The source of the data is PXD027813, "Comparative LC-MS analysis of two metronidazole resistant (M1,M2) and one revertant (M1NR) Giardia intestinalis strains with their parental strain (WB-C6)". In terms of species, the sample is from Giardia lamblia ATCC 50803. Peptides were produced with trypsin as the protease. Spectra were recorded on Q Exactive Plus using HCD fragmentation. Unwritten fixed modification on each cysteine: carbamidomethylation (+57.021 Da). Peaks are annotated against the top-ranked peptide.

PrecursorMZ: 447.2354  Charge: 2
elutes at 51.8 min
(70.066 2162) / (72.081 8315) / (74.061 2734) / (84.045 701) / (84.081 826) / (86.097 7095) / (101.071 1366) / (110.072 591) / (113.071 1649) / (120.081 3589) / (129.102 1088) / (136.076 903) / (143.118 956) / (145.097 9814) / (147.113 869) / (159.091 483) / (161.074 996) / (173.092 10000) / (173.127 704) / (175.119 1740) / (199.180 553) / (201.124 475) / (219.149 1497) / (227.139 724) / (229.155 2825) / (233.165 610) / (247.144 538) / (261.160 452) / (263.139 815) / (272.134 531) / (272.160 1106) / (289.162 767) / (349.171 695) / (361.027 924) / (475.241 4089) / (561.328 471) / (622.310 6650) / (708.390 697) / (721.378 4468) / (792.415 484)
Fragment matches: 72.081 Imm-V | 74.061 a1 | 120.081 Imm-F | 145.097 a2 | 159.091 Imm-W | 173.092 b2 | 175.119 y1 | 219.149 VF-CO internal | 247.144 VF internal | 272.134 y2-NH3 | 272.160 b3 | 289.162 y2 | 475.241 y3 | 622.310 y4 | 721.378 y5 | 792.415 y6
Proposed peptides:
1. TAVFWNR (prob. 99%)
Modified residues: none
Precursor mass error: +0.8 ppm
Matched intensity: 66%
Bond coverage: 6 of 6
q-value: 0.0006
Source protein: Kinase, NEK (GL50803_0015409, A8BH19)
Residues: 424-430
Species: Giardia intestinalis
Termini: one end was not made by the enzyme
Residues the ladder does not order: none